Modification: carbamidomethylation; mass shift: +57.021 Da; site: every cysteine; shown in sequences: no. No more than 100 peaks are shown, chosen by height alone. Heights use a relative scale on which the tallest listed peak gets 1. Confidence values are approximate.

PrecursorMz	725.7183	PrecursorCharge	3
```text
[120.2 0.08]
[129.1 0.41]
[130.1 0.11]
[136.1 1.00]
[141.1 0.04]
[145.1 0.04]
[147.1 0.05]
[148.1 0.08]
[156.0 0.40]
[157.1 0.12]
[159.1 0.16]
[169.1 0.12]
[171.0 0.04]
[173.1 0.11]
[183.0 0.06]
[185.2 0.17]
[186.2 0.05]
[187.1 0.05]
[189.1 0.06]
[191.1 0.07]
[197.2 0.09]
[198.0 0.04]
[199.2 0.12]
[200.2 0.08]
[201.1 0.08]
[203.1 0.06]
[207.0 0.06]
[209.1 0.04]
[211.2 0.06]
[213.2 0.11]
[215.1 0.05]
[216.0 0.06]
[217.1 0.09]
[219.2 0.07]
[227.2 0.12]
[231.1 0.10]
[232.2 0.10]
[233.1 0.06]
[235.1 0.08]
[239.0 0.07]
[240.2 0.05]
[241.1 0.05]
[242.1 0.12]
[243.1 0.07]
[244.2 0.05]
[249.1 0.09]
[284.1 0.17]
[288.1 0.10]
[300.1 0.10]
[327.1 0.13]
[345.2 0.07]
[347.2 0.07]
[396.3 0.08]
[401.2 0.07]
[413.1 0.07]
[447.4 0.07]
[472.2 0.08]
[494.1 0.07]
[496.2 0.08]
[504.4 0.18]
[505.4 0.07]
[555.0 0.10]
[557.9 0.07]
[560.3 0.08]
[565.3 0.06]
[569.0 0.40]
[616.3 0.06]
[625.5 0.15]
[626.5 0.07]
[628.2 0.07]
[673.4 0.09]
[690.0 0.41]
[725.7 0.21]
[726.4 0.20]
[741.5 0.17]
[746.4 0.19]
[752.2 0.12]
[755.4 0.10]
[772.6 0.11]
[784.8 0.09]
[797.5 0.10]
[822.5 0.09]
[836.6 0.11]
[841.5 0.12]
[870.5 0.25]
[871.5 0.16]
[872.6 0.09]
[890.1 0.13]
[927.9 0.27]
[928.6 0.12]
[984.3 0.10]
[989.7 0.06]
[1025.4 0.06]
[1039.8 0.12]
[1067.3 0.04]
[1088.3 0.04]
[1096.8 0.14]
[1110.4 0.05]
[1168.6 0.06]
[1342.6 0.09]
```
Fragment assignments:
- 156.0: y1
- 199.2: y3²⁺
- 284.1: y2
- 504.4: b9²⁺
- 565.3: y5-H2O
- 569.0: b10²⁺
- 625.5: b11²⁺
- 628.2: b6
- 690.0: b12²⁺
- 741.5: b7
- 746.4: b13²⁺
- 797.5: y7
- 836.6: y15-H2O²⁺
- 870.5: b8
- 871.5: b8 isotope
- 890.1: b16²⁺
- 1168.6: y10
Leading candidate: DRLTAAIEHELELTEGIKH (prob. 99%)
Elemental formula: C94H155N27O32
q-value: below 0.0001
From protein: FeS assembly protein SufD (MSMEI_3044, I7FLB0)
Residues: 385-403
Protein's organism: Mycolicibacterium smegmatis
Order not shown by the fragments: D1-A6, T14-G16

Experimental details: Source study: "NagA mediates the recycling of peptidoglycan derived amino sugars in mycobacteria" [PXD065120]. The material is from Mycolicibacterium smegmatis. Sample details: material: whole cells; medium: Middlebrook 7H9; time: mid-exponential phase (OD600 0.8); genotype: nagA deletion mutant. Enzyme used for proteolysis: trypsin. Spectrometer: Orbitrap Fusion. Fragment m/z values are accurate only to about 0.5.